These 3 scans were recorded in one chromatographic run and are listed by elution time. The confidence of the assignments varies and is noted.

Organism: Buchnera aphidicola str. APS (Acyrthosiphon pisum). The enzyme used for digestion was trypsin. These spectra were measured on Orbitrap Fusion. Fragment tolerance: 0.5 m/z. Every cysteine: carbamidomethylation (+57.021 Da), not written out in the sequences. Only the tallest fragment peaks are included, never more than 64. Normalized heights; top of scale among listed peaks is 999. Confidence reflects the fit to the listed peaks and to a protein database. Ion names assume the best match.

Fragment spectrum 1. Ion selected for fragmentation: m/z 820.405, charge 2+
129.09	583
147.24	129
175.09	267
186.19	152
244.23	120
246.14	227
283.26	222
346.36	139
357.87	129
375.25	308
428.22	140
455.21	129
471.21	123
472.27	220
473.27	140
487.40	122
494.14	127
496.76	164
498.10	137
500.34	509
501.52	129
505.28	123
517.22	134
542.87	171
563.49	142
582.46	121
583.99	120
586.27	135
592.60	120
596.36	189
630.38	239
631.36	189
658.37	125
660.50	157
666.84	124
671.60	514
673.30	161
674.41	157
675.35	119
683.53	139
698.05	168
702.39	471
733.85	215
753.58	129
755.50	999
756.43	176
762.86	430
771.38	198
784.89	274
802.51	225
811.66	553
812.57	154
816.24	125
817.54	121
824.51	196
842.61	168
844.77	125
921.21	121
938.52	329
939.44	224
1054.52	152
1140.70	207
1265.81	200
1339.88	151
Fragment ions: no ion series assigned
What it could be: unassigned
Precursor neutral mass: 1638.795 Da

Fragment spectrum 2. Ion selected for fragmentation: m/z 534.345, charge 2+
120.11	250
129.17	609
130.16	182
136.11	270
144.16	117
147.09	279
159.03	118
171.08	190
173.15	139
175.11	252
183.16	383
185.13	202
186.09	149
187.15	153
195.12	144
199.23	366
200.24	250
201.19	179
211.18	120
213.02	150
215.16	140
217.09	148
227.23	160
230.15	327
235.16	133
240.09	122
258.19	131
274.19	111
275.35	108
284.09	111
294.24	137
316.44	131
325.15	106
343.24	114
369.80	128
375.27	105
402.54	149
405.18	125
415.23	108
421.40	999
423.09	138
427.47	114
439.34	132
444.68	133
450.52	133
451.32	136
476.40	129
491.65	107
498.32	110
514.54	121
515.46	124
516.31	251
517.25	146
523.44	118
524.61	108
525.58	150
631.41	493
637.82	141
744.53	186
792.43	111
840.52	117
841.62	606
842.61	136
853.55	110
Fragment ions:
mz,ion
147.09,y1
631.41,y6
316.44,y6(2+)
744.53,y7
841.62,y8
421.40,y8(2+)
227.23,b2
129.17,y1-18
258.19,y2-18
476.40,b5-18
199.23,a2
525.58,precursor-18(2+)
842.61,y8 isotope
What it could be: {"ILPIGGLKEK": "highly likely"}
Intensity explained: 36%; Cleavages seen: 4 of 9; Protein: Lon protease (lon, P57549); Precursor neutral mass: 1066.675 Da

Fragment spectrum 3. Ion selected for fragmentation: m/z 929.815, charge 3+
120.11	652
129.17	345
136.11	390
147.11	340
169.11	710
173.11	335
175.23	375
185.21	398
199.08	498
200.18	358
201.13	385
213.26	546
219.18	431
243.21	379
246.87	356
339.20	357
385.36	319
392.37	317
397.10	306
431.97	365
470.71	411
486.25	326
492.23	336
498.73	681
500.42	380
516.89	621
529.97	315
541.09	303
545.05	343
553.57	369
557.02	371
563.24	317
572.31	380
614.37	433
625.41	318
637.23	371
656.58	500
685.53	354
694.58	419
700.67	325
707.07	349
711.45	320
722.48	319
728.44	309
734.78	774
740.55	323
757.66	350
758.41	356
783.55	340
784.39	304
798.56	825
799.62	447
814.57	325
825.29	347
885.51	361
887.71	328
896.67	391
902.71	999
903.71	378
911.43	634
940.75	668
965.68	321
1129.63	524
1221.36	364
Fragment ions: no ion series assigned
What it could be: unknown
Precursor neutral mass: 2786.423 Da